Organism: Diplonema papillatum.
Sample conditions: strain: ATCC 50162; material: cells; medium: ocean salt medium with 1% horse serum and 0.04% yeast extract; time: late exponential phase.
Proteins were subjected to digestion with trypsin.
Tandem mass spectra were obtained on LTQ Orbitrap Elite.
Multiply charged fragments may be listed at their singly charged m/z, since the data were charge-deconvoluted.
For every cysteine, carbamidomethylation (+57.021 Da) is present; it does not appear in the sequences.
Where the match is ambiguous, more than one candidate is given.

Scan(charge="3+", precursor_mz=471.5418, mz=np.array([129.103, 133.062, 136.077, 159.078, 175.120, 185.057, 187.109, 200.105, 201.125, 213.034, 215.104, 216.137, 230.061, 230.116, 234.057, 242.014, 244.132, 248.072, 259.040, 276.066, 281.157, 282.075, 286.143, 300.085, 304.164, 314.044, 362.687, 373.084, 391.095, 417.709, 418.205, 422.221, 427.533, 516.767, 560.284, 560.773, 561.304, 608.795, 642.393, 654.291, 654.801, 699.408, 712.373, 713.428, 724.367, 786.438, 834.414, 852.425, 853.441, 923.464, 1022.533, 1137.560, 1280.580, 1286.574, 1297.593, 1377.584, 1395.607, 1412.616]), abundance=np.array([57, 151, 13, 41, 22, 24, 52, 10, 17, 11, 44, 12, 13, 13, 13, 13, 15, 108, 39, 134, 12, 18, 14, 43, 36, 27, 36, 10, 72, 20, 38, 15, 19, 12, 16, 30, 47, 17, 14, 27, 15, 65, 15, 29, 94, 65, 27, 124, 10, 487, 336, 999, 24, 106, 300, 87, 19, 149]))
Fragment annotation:
175.120 → y(1)
304.164 → y(2)
561.304 → y(4)
281.157 → y(4)^2
724.367 → y(5)
362.687 → y(5)^2
852.425 → y(6)
923.464 → y(7)
1022.533 → y(8)
1137.560 → y(9)
1297.593 → y(10)
276.066 → b(2)
391.095 → b(3)
834.414 → y(6)-H2O
417.709 → y(6)-H2O^2
418.205 → y(6)-NH3^2
560.284 → y(9)-H2O^2
560.773 → y(9)-NH3^2
373.084 → b(3)-H2O
248.072 → a(2)
1412.616 → precursor
187.109 → int DV-CO
200.105 → int AQ
215.104 → int DV
286.143 → int DVA
136.077 → immonium Y
Match: DCDVAQYKEER (confident, 99%)
Modified residues: only the fixed ones; Theoretical neutral mass: 1411.6038 Da; Explained intensity: 76%; Backbone bonds with an ion: 9 of 10; Protein match: Elongation factor 1 alpha-like protein (C1K9U9); Location: 154-164; Precursor neutral mass: 1411.604 Da; Order taken from the database: K8-E9